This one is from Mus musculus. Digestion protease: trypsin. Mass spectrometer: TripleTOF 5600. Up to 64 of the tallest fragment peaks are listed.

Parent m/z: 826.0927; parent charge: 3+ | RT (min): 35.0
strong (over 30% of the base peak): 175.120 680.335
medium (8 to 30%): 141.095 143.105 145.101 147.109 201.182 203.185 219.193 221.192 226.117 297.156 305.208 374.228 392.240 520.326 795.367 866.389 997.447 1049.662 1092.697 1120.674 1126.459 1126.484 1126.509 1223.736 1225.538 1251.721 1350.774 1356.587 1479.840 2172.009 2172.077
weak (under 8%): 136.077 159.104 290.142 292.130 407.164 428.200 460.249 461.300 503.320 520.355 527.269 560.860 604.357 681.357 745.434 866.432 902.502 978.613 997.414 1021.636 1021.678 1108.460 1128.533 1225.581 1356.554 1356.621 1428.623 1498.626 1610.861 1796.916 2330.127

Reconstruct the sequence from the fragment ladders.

For the precursor at m/z 826.0927 in charge state 3+, the neutral mass is 2475.256 Da.

y series read C-terminus first; origin at water plus a proton (19.018):
y1 175.120: +156.102 = R
y2 290.142: +115.022 = D
y4 460.249: +170.107 = perhaps A + V, or G + L/I (order unknown)
y6 680.335: +220.086 = perhaps G + Y (order unknown)
y7 795.367: +115.032 = D
y8 866.389: +71.022 = A
y9 997.447: +131.058 = M
y10 1126.484: +129.037 = E
y11 1225.538: +99.054 = V
y12 1356.587: +131.049 = M
Taking the last y ion from MH+ leaves 1119.68 = a gap, left open

Stepping through the b ions from the N-terminus, beginning from a proton (1.007):
b1 392.240: +391.233 = S with the terminal +304.21
b 978.613: +586.373 = a gap, left open
b 1049.662: +71.049 = A
b 1251.721: +202.059 = perhaps A + M, or D + S (order unknown)
b 1350.774: +99.053 = V
b 1610.861: +260.087 = perhaps E + M (order unknown)
b 1796.916: +186.055 = perhaps A + D, or E + G (order unknown)

Between the cleavages of b 1049.662 and y 1356.587, by the precursor mass: 71.02 = A

Partial sequence: (+304.21)-S<586.373>AAMVEMAD<220.086><170.107>DR.

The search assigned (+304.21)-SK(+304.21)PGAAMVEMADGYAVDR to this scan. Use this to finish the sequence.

Gap 586.373 -> K(+304.21)PG (586.375)
Gap 220.086 -> GY (220.085)
Gap 170.107 -> AV (170.106)
The peptide's calculated mass is 2475.271 Da.

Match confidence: 0.99
Fragment matches: Y immonium at 136.077 | y1+ at 175.120 | int(PGA) at 226.117 | y2+ at 290.142 | int(GYA) at 292.130 | int(PGAA) at 297.156 | cleaved tag at 305.208 | b1+ at 392.240 | y4+ at 460.249 | b3++ at 461.300 | b6++ at 560.860 | y6+ at 680.335 | y7+ at 795.367 | y8+ at 866.389 | b4+ at 978.613 | y9+ at 997.447 | b5+ at 1049.662 | a6+ at 1092.697 | y10-H2O+ at 1108.460 | b6+ at 1120.674 | y10+ at 1126.484 | a7+ at 1223.736 | y11+ at 1225.538 | b7+ at 1251.721 | b8+ at 1350.774 | y12+ at 1356.587 | b9+ at 1479.840 | b10+ at 1610.861 | b12+ at 1796.916